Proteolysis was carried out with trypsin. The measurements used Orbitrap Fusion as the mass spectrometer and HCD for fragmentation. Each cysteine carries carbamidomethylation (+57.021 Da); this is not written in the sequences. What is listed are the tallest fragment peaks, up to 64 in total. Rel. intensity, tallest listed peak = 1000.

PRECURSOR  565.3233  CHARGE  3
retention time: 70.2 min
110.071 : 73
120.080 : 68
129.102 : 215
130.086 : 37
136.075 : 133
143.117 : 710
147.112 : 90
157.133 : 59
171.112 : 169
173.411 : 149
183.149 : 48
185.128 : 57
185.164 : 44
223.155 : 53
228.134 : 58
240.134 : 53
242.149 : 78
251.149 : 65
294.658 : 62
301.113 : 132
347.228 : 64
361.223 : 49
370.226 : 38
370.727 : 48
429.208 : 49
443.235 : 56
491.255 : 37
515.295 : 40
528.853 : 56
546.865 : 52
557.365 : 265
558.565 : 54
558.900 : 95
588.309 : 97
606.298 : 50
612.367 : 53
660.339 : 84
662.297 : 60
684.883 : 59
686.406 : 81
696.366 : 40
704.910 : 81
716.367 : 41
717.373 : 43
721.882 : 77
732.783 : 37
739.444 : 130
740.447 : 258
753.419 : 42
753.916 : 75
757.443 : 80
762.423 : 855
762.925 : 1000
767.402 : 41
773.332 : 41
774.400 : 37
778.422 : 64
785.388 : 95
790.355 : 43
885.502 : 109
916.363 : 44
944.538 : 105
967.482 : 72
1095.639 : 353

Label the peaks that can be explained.
129.102 -> y1-H2O, 130.086 -> y1-NH3, 143.117 -> a2, 147.112 -> y1, 171.112 -> b2, 242.149 -> LGA internal, 301.113 -> N[Deamidated]GQ internal, 347.228 -> y3, 429.208 -> N[Deamidated]GQK internal, 557.365 -> y5, 612.367 -> y12++, 686.406 -> y6, 696.366 -> b7, 704.910 -> y14++, 753.419 -> y15-H2O++, 753.916 -> y15-NH3++, 757.443 -> y7, 762.423 -> y15++, 762.925 -> y15++ 13C, 885.502 -> y9, 1095.639 -> y11

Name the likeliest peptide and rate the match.
GLN[Deamidated]GQKPLGAAEPITVK
Certainty: 0.99

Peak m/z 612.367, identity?
Peak at m/z 612.367, assigned y12++: the last 12 residues (KPLGAAEPITVK), charge 2+.

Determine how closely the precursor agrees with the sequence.
theoretical_mz=565.3210; error=+4.1 ppm.